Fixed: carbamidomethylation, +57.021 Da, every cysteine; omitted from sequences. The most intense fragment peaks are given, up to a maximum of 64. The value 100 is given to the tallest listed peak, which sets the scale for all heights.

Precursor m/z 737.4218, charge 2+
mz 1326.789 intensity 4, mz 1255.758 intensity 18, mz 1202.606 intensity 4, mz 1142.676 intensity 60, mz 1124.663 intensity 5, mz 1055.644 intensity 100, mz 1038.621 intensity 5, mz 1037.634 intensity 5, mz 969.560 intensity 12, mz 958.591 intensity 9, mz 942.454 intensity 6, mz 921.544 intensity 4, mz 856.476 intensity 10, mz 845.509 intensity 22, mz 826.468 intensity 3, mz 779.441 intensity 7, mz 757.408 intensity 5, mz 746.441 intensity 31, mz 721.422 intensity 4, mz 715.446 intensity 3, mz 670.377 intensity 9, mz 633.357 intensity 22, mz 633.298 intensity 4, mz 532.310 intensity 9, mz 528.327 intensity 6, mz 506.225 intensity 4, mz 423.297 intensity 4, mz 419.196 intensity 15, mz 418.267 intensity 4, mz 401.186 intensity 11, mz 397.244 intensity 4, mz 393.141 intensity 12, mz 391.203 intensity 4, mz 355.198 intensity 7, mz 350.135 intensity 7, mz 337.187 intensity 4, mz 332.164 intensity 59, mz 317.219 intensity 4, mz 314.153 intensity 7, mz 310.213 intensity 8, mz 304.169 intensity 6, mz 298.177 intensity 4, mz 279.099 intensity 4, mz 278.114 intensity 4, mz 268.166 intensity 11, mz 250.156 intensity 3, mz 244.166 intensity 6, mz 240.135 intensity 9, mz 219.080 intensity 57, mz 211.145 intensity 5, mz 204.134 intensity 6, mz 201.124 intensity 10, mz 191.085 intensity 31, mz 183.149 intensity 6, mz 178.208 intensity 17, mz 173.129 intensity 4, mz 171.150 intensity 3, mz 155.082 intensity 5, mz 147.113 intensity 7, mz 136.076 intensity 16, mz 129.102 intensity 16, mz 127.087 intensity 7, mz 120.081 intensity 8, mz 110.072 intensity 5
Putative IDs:
1. M[Oxidation]ALSPLVLTNTLGK (near certain)
PTMs: oxidation on M1; Elemental formula: C65H116N16O20S; Calculated mass: 1472.8273 Da; Mass error: +1.2 ppm; Share of listed intensity explained: 77%; Cleavages seen: 13 of 13; Precursor neutral mass: 1472.829 Da
Peak annotations:
mz,ion
129.102,y1-H2O
147.113,y1
155.082,b2-CH4SO
173.129,LS-CO internal
183.149,PL-CO internal
191.085,a2
201.124,LS internal
204.134,y2
211.145,PL internal
219.080,b2
268.166,b3-CH4SO
298.177,LSP internal
304.169,a3
310.213,PLV internal
314.153,b3-H2O
317.219,y3
332.164,b3
355.198,b4-CH4SO
391.203,a4
397.244,SPLV internal
401.186,b4-H2O
418.267,y4
419.196,b4
423.297,PLVL internal
528.327,y10^2
532.310,y5
633.357,y6
746.441,y7
845.509,y8
958.591,y9
1037.634,y10-H2O
1038.621,y10-NH3
1055.644,y10
1124.663,y11-H2O
1142.676,y11
1255.758,y12
1326.789,y13

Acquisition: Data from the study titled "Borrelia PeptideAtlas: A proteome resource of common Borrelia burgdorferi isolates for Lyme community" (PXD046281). The sample derives from Borreliella burgdorferi. Sample details: run type: fraction series; strain: B31-5A4; extract: total proteome, high pH reversed-phase fractionation; fraction: fraction 4.